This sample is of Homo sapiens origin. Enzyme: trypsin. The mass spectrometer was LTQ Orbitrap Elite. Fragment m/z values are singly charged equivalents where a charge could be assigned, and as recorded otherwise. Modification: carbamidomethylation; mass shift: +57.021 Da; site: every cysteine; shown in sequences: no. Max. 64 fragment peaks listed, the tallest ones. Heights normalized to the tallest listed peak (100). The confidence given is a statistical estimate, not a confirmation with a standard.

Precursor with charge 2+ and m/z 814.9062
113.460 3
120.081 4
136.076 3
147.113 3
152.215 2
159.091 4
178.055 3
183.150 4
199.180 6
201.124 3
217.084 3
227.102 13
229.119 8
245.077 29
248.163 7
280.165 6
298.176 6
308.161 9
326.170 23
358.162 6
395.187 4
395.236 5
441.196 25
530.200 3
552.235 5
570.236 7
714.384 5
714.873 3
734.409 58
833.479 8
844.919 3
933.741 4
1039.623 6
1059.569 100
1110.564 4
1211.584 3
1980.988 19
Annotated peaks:
F immonium: 120.081
y1: 147.113
int. LD-CO: 201.124
int. DE-CO: 217.084
int. EP: 227.102
int. LD: 229.119
int. DE: 245.077
y2: 248.163
a3: 298.176
b3-H2O: 308.161
b3: 326.170
int. LDE: 358.162
y3: 395.236
b4: 441.196
b5-H2O: 552.235
b5: 570.236
y6: 734.409
y7: 833.479
y9: 1059.569
Call: [-17.0265]-QTLDEPEVPEIFTK [99%]
Formula: C74H113N15O26
Theoretical neutral mass: 1627.7981 Da
Explained intensity: 78%
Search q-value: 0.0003
Species: Homo sapiens
Order not shown by the fragments: Q1-L3, P6-E7, P9-I11